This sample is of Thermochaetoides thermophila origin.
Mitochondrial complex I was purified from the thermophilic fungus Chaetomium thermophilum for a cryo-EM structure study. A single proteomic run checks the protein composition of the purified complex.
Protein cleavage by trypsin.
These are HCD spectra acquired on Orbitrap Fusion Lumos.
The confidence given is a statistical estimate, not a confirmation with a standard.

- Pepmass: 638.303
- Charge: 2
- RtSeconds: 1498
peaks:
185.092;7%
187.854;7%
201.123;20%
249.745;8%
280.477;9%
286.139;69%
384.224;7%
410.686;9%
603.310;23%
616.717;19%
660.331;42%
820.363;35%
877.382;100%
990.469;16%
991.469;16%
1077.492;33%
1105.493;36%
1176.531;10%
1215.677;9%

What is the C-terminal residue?
Lysine, K.

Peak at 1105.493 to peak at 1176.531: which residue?
The spacing comes out at 71.038. That corresponds to alanine (A), residue mass 71.037.

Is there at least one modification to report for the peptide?
Yes, the following: carbamidomethylation on C6.

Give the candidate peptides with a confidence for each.
* VADLGC(cam)GPGNSTK (firm, 99%)

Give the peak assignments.
y6 603.310
y7 660.331
y8 820.363
y8++ 410.686
y9 877.382
y10 990.469
y11 1105.493
y12 1176.531
b3 286.139
y10 13C 991.469